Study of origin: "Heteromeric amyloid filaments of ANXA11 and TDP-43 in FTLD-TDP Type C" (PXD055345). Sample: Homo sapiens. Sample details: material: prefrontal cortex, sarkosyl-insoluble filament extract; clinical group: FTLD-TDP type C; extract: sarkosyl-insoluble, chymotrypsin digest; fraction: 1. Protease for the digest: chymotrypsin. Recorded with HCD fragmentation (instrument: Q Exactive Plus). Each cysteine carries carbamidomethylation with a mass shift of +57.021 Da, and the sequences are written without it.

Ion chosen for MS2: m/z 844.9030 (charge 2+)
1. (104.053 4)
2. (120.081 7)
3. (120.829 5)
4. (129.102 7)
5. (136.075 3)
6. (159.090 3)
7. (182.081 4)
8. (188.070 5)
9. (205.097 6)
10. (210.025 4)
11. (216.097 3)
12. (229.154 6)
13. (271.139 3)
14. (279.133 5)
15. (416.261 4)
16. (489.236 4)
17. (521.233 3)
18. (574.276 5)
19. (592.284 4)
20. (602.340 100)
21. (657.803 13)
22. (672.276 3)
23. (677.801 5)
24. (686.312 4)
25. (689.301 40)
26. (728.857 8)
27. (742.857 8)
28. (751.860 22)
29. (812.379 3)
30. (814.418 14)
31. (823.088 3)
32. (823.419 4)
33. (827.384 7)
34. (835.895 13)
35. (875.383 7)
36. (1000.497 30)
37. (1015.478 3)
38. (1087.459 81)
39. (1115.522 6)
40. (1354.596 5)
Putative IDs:
#1 ASGMARDWPDARGIW	confident
Explained intensity: 75%; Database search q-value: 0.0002; Observed mass: 1687.791 Da; Residues whose order the peaks leave open: A1-G3, M4-R6, P9-D10, A11-R12
Peak annotations: 104.053 Imm-M | 159.090 Imm-W | 205.097 y1 | 216.097 b3 | 574.276 b6 | 602.340 y5 | 657.803 b12 2+ | 672.276 b7-NH3 | 677.801 b13-NH3 2+ | 686.312 b13 2+ | 689.301 b7 | 742.857 b14 2+ | 814.418 y7 | 835.895 precursor-H2O 2+ | 875.383 b8 | 1000.497 y8 | 1087.459 b10 | 1115.522 y9 | 1354.596 b13-NH3